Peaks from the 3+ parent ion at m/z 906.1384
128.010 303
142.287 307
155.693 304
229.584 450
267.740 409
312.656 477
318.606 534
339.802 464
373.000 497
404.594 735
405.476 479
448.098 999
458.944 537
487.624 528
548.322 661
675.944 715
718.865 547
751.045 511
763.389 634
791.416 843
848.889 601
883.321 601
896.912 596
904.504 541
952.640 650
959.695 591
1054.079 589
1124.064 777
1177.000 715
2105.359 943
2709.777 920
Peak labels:
548.322	y4
791.416	y6
904.504	y7
718.865	b13++
Rank 1: HVAETLSIDLEDLYVNIGWPLYR
Probability correct: 0.60
Competing matches: none
Neutral mass: 2715.393 Da

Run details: Species sampled: Arabidopsis thaliana. The sample: strain: Col-0; extract: anti-YFP co-immunoprecipitate. The proteins were cleaved with trypsin. Instrument = Q Exactive. The software merged each recognised isotope cluster into one peak at charge 1.